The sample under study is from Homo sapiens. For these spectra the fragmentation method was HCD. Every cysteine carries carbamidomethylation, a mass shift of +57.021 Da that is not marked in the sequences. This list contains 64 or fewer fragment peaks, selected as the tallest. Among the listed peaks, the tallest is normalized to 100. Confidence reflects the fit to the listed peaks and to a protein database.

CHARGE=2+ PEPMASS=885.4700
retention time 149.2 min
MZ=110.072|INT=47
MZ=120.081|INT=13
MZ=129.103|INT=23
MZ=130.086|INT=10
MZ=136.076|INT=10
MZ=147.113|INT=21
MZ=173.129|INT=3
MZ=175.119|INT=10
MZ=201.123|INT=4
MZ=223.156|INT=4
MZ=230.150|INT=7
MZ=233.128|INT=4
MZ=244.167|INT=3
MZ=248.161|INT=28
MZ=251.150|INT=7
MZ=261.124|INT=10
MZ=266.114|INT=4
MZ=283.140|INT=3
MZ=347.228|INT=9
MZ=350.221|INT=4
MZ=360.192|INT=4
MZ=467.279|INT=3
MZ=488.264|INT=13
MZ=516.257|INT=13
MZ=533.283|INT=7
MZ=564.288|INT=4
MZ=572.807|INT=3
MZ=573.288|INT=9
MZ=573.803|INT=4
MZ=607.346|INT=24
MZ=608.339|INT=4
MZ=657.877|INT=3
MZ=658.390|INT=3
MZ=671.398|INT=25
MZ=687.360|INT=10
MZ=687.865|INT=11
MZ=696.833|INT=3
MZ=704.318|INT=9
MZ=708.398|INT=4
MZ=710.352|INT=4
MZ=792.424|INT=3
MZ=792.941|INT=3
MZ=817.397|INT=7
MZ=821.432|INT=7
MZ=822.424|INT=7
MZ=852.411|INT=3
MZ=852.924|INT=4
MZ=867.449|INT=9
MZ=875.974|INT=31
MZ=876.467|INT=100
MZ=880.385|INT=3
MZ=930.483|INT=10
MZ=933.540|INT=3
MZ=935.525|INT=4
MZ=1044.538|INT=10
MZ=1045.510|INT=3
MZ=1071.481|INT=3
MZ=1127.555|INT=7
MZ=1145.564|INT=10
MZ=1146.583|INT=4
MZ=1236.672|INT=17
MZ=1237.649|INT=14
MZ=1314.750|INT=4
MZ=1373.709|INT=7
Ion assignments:
  147.113 y1 +K
  248.161 y2 +T
  347.228 y3 +V
  607.346 y5 +PY
  708.398 y6 +T
  822.424 y7 +N
  935.525 y8 +I
  1236.672 y11 +GML
  1373.709 y12 +H
  687.360 y12^2+
  792.424 y14^2+ +PL
  283.140 b3 +QGP
  533.283 b5 +LH
  129.103 y1-18
  130.086 y1-17
  230.150 y2-18
  266.114 b3-17
  516.257 b5-17
  573.288 b6-17
  704.318 b7-17
  817.397 b8-17
  930.483 b9-17
  1044.538 b10-17
  1145.564 b11-17
  572.807 b11-18^2+
  875.974 parent-18^2+
  876.467 parent-17^2+
  173.129 int VT-28
  201.123 int VT
  223.156 int LH-28
  233.128 int PY-28
  251.150 int LH
  261.124 int PY
  360.192 int PYV
  110.072 H immonium
  136.076 Y immonium
  687.865 y12^2+ 13C
Possible identities: {"QGPLHGMLINTPYVTK at M+1": 0.80, "Q(deam)GPLHGMLINTPYVTK": 0.10}
Deamidation and a 13C precursor both add about 1 Da.
From protein: Acetyl-CoA carboxylase 1 (ACACA, Q13085); Location: 1565-1580